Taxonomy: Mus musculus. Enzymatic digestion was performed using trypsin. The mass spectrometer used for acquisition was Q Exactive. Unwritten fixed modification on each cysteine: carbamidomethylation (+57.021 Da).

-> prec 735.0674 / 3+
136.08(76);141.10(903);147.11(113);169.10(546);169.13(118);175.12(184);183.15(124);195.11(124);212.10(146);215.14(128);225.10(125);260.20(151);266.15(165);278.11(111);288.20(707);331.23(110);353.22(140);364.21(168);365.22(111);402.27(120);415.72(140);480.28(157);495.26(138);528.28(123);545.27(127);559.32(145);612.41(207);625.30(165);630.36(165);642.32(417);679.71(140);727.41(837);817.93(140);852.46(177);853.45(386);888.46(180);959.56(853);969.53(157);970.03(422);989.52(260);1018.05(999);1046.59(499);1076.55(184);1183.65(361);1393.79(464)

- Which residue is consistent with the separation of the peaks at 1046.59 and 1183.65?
  With a residue mass of 137.06, histidine (H) matches the gap of 137.06.

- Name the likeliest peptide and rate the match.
  APPPVAYNPIHSPSYPLAAIK
Assignment confidence: 0.99

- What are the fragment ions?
  136.08	Y immonium
141.10	a2
147.11	y1
169.10	b2
195.11	PP internal
212.10	NP internal
225.10	HS internal
260.20	y2
266.15	b3
278.11	YN internal
331.23	y3
353.22	PLAA internal
365.22	PPVA internal
402.27	y4
480.28	y9 2+
528.28	PPVAY internal
545.27	PVAYN internal
612.41	y6
642.32	PPVAYN internal
959.56	y9
969.53	y18 2+
1018.05	y19 2+
1046.59	y10
1183.65	y11
1393.79	y13

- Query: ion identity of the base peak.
  The peak at m/z 1018.05 is the ion y19 2+, which here means the last 19 residues (PPVAYNPIHSPSYPLAAIK), charge 2+.

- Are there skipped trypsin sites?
  No, none.